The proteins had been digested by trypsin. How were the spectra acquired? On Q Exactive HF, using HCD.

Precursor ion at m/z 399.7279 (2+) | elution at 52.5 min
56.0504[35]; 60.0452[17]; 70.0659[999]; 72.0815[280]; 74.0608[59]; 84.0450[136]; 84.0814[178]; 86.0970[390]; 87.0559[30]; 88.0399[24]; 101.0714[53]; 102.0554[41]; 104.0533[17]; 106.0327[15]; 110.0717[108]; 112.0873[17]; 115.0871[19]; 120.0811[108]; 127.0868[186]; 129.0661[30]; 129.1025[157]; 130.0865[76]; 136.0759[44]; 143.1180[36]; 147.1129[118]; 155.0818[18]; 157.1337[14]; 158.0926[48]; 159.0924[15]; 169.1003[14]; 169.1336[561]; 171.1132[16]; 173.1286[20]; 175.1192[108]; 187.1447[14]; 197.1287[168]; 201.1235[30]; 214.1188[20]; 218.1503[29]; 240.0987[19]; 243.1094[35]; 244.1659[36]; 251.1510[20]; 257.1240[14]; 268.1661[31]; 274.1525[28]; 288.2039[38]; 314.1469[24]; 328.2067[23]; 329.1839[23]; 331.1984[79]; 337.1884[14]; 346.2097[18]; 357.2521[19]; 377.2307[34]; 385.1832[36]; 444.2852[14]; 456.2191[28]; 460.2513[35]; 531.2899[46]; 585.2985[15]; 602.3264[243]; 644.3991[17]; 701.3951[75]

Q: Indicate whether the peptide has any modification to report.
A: Nope.

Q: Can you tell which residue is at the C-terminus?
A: K, lysine.

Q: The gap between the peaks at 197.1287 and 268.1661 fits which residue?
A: They sit 71.0374 apart, and that matches alanine (A) (residue mass 71.0371).

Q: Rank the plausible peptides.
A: {"PVAANQAK": "99%"}

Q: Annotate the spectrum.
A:
m/z 70.0659: immonium P
m/z 72.0815: immonium V
m/z 84.0450: immonium Q-NH3
m/z 84.0814: immonium K-NH3
m/z 87.0559: immonium N
m/z 101.0714: immonium Q
m/z 129.1025: y1-H2O
m/z 130.0865: y1-NH3
m/z 143.1180: int(VA-CO)
m/z 147.1129: y1
m/z 169.1336: a2
m/z 171.1132: int(VA)
m/z 197.1287: b2
m/z 201.1235: y2-NH3
m/z 218.1503: y2
m/z 243.1094: int(NQ)
m/z 257.1240: int(AAN)
m/z 268.1661: b3
m/z 314.1469: int(ANQ)
m/z 329.1839: y3-NH3
m/z 346.2097: y3
m/z 385.1832: int(AANQ)
m/z 460.2513: y4
m/z 531.2899: y5
m/z 585.2985: y6-NH3
m/z 602.3264: y6
m/z 701.3951: y7

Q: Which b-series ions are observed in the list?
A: b2 and b3.